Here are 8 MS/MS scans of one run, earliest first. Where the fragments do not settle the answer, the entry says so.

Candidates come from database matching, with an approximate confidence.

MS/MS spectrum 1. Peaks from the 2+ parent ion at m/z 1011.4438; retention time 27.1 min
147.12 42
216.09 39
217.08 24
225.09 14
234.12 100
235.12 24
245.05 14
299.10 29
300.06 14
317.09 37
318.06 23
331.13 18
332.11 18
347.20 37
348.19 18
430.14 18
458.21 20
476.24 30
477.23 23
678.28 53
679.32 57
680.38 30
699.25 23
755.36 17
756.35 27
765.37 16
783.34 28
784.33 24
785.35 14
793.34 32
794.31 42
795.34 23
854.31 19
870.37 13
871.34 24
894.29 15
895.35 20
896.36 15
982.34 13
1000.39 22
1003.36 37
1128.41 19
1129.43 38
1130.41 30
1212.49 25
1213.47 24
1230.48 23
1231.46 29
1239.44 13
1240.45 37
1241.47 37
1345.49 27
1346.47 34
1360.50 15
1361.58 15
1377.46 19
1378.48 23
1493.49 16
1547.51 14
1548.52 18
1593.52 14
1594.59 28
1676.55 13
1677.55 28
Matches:
1. TSQLTDHSEETN[+0.9840]SDELSK | 0.90
Elemental formula: C80H128N22O39; Theoretical neutral mass: 2020.8709 Da; Error: +1.1 ppm; Backbone bonds with an ion: 11 of 17
Matched peaks: y1 at 147.12; y2-18 at 216.09; y2 at 234.12; b3-18 at 299.10; b3 at 317.09; y3 at 347.20; b4 at 430.14; y4-18 at 458.21; y4 at 476.24; y6 at 678.28; a7 at 755.36; b7-18 at 765.37; b7 at 783.34; y7 at 793.34; b8 at 870.37; y8 at 894.29; b9-17 at 982.34; prec-17^2 at 1003.36; b10 at 1128.41; b11-17 at 1212.49; b11-17 13C at 1213.47; y11 at 1239.44

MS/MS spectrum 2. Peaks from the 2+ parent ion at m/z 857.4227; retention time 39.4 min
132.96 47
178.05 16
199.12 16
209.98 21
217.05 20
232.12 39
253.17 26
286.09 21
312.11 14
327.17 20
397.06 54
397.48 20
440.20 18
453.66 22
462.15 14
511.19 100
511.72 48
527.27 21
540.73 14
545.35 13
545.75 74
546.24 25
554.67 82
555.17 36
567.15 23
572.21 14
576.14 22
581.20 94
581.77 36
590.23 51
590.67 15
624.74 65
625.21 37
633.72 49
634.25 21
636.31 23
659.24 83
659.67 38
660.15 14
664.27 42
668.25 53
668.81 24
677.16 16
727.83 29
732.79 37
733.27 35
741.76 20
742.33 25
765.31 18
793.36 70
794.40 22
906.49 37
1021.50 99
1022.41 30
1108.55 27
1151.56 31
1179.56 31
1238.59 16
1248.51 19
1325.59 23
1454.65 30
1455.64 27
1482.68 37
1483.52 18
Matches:
1. [+57.0215]-IRISHELDSASSEVN | 0.70
Matched peaks: y1 at 132.96; y2 at 232.12; b2 at 327.17; b3 at 440.20; b8^2 at 511.19; b4 at 527.27; b10^2 at 590.23; a5 at 636.31; b5 at 664.27; a6 at 765.31; b6 at 793.36; b6 13C at 794.40; b7 at 906.49; b8 at 1021.50; b8 13C at 1022.41; b9 at 1108.55; b10 at 1179.56; a11 at 1238.59; b11-18 at 1248.51; b13 at 1482.68; b13 13C at 1483.52

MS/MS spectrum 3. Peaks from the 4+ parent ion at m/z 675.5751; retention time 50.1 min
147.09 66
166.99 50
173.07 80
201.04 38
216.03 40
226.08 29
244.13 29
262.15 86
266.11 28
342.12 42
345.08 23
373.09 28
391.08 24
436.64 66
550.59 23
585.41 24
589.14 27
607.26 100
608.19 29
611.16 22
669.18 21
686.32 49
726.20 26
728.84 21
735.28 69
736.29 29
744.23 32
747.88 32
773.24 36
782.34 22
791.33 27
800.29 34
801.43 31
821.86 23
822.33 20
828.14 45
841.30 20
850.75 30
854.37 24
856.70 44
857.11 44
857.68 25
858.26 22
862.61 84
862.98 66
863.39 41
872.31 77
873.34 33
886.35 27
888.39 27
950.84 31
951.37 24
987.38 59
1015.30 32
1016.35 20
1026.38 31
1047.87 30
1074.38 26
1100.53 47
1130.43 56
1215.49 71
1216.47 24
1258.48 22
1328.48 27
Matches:
1. LSQEFH[+57.0215]SLEDKLDLDHKSEEDK | 0.60
2. LSQE[+57.0215]FHSLEDKLDLDHKSEEDK | 0.10
Too few site-determining ions to place the modification firmly.
Matched peaks (best match): y1 at 147.09; a2 at 173.07; b2 at 201.04; y2-18 at 244.13; y2 at 262.15; y3-18 at 373.09; y3 at 391.08; y7^2 at 436.64; y5-18 at 589.14; y5 at 607.26; y5 13C at 608.19; b11^2 at 686.32; y12^2 at 728.84; y6 at 735.28; y6 13C at 736.29; b6-17 at 782.34; b13-18^2 or y19^3 at 791.33; b13^2 at 800.29; y14^2 at 850.75; y7-18 at 854.37; b14^2 at 857.11; y21^3 at 862.98; y7 at 872.31; y7 13C at 873.34; b7 at 886.35; y16^2 at 950.84; y8 at 987.38; y17^2 at 1047.87; y9 at 1100.53; y10 at 1215.49; y10 13C at 1216.47; y11 at 1328.48

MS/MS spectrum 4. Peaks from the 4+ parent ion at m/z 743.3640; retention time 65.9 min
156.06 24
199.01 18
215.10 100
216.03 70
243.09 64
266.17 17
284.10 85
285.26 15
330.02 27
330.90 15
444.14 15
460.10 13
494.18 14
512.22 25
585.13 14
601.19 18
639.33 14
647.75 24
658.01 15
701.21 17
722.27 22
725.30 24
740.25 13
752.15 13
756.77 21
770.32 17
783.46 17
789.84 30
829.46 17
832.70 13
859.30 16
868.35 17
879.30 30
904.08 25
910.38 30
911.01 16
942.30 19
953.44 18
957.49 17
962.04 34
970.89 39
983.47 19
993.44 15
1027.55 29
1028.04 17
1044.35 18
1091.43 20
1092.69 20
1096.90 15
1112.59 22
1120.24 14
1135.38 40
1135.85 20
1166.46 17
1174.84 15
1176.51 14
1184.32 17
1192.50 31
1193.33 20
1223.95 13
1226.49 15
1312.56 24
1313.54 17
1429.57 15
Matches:
1. IESQEN[+0.9840]SKLSQEFHSLEDKLDLDHK | 0.70
2. IESQ[+0.9840]ENSKLSQEFHSLEDKLDLDHK | 0.15
Too few site-determining ions to place the modification firmly.
Matched peaks (best match): a2 at 215.10; b2 at 243.09; y2-18 at 266.17; y2 at 284.10; b3 at 330.02; y4-18 at 494.18; y4 at 512.22; y12^2 at 725.30; y6 at 740.25; y7 at 868.35; y23^3 at 910.38; b24^3 at 942.30; y16-18^2 at 962.04; y16^2 at 970.89; y8 at 983.47; y17^2 at 1027.55; y18^2 at 1091.43; y9 at 1112.59; y19^2 at 1135.38; y20^2 at 1192.50; y11 at 1312.56; y11 13C at 1313.54; y24^2 at 1429.57

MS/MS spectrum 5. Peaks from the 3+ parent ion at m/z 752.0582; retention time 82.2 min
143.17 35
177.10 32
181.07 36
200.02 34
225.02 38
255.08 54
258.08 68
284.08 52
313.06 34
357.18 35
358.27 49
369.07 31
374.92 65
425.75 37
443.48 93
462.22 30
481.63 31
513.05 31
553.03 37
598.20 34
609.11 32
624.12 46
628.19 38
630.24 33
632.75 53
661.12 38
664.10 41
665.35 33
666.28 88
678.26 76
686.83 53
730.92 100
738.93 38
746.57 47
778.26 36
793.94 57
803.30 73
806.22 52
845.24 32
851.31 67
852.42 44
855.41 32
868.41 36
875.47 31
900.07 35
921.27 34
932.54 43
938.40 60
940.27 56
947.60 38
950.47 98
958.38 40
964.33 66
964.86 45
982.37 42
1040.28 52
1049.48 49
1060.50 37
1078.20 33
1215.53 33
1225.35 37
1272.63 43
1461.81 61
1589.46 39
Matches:
1. LEDH[+57.0215]LEGIINIFHQYSIR | 0.45
2. [+57.0215]-LEDHLEGIINIFHQYSIR | 0.20
3. LED[+57.0215]HLEGIINIFHQYSIR | 0.05
4. LE[+57.0215]DHLEGIINIFHQYSIR | 0.05
Too few site-determining ions to place the modification firmly.
Matched peaks (best match): y3 at 374.92; y5 at 666.28; y12^2 at 730.92; y6 at 803.30; b7 at 851.31; b7 13C at 852.42; y7 at 950.47; b8 at 964.33

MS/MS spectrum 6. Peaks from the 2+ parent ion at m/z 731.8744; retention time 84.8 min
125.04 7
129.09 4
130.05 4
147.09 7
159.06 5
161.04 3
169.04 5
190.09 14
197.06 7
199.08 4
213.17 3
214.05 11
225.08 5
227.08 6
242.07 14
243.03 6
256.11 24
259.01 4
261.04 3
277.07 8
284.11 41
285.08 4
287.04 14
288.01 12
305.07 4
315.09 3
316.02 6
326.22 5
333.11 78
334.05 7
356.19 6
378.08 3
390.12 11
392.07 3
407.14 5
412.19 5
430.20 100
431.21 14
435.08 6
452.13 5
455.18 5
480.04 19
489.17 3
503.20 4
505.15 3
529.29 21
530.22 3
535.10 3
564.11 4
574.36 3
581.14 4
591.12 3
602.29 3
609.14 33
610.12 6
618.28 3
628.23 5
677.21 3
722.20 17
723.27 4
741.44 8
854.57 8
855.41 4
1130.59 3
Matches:
1. [+57.0215]-C[+57.0215]DFEILVVPWK | 0.70
Matched peaks: y1-18 at 129.09; y1 at 147.09; immonium W at 159.06; a1 at 190.09; a2 at 305.07; y2 at 333.11; y3-18 at 412.19; y3 at 430.20; y3 13C at 431.21; a3 at 452.13; b3 at 480.04; y4 at 529.29; y4 13C at 530.22; a4 at 581.14; b4-18 at 591.12; b4 at 609.14; b4 13C at 610.12; b5 at 722.20; b5 13C at 723.27; y6 at 741.44; y7 at 854.57; y7 13C at 855.41

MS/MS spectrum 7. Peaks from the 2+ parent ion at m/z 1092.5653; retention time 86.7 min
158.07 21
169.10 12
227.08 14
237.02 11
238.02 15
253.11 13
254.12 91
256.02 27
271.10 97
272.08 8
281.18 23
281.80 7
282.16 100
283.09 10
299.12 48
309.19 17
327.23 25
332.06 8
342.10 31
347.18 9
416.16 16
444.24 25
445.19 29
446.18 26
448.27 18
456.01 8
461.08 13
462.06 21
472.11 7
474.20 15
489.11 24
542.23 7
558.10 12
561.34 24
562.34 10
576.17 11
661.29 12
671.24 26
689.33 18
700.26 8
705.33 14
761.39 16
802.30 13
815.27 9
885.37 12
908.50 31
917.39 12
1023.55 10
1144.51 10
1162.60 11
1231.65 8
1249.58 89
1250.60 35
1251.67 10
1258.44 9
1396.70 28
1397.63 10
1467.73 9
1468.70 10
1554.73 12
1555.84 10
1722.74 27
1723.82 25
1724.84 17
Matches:
1. [+57.0215]-QLYPASAFPEDFSILTTVK | 0.35
Matched peaks: a1 at 158.07; a2 at 271.10; b2-18 at 281.18; b2-17 at 282.16; b2 at 299.12; y3 at 347.18; b3-18 at 444.24; b3-17 at 445.19; y4 at 448.27; b3 at 462.06; b4-17 at 542.23; y5 at 561.34; y5 13C at 562.34; a6 at 689.33; b6-17 at 700.26; y7 at 761.39; y8 at 908.50; b8-18 at 917.39; y9 at 1023.55; b10-17 at 1144.51; y11-18 at 1231.65; y11 at 1249.58; y11 13C at 1250.60; b11-18 at 1258.44; y12 at 1396.70; y12 13C at 1397.63; y13 at 1467.73; y13 13C at 1468.70; y14 at 1554.73; y14 13C at 1555.84; y16 at 1722.74; y16 13C at 1723.82

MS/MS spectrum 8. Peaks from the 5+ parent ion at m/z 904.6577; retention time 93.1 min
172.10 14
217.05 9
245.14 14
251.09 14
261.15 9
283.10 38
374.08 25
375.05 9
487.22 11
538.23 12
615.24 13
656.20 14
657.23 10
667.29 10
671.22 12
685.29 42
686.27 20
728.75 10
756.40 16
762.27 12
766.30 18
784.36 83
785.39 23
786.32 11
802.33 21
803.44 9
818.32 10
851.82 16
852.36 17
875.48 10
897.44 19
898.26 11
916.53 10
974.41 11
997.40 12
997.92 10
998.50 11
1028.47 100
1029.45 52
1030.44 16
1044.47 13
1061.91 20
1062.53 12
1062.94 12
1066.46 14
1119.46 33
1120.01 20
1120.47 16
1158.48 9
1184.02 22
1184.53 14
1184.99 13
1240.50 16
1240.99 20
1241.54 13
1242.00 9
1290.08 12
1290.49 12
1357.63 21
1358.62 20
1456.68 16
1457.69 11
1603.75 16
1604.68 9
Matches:
1. LHTDAFVPGQPFELQFLVLENEYQ[+0.9840]VFVNSKPIC[+57.0215]QFAHR | 0.70
2. LHTDAFVPGQPFELQFLVLEN[+0.9840]EYQVFVNSKPIC[+57.0215]QFAHR | 0.25
Too few site-determining ions to place the modification firmly.
Matched peaks (best match): b2 at 251.09; b5 at 538.23; b6-18 at 667.29; b6 at 685.29; b6 13C at 686.27; a7 at 756.40; b7-18 at 766.30; b7 at 784.36; b7 13C at 785.39; y13^2 at 802.33; y6 at 818.32; y15^2 at 916.53; y16^2 at 997.92; y8 at 1028.47; y8 13C at 1029.45; y17^2 at 1062.53; b10 at 1066.46; y18^2 or y27^3 at 1119.46; y19^2 at 1184.02; y20^2 at 1240.50; y21^2 at 1290.08; y11 at 1357.63; y11 13C at 1358.62; y12 at 1456.68; y12 13C at 1457.69; y13 at 1603.75; y13 13C at 1604.68

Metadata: Proteolytic enzyme: trypsin. The spectra were recorded with HCD fragmentation. Fragment m/z values are accurate only to about 0.5.